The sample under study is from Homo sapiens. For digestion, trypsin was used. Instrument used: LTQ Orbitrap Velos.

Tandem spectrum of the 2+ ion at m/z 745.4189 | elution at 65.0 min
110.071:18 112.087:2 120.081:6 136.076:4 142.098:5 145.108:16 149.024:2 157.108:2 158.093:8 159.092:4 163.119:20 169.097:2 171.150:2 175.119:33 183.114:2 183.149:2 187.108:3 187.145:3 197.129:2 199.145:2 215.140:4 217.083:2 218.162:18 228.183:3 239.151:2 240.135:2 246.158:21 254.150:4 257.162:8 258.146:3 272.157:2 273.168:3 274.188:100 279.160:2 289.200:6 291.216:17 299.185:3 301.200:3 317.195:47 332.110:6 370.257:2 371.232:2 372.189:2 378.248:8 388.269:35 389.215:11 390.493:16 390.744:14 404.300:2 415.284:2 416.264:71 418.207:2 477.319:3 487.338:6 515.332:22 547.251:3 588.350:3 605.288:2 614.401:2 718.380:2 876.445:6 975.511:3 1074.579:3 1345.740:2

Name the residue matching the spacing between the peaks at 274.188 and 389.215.
For a gap of 115.027, the match is aspartate (D), with residue mass 115.027.

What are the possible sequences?
(itraq4)-TAVVVGTITDDVR
Match confidence: 0.99

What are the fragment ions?
mz,ion
274.188,y2
416.264,b3
317.195,b2
388.269,a3
175.119,y1
515.332,b4
246.158,b1
218.162,a1
145.108,intact tag
389.215,y3
257.162,y2-NH3
158.093,y1-NH3
289.200,a2
876.445,y8
332.110,internal TDD
487.338,a4
215.140,internal TI
975.511,y9
1074.579,y10
258.146,internal VGT
187.145,internal TI-CO
299.185,b2-H2O
240.135,internal VGT-H2O
614.401,b5
197.129,internal TI-H2O
199.145,internal VV
371.232,internal VGTI
718.380,y6
372.189,y3-NH3
605.288,y5
217.083,internal TD
171.150,internal VV-CO
112.087,Imm-R-NH3
157.108,y1-H2O

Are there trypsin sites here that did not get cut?
None present.

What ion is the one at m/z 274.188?
The peak at m/z 274.188 is the ion y2, which here means the last 2 residues (VR), charge 1+.

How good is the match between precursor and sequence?
The theoretical value, m/z 745.4208, yields a relative error of -2.5 ppm.

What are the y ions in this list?
y1, y2, y3, y5, y6, y8, y9 and y10.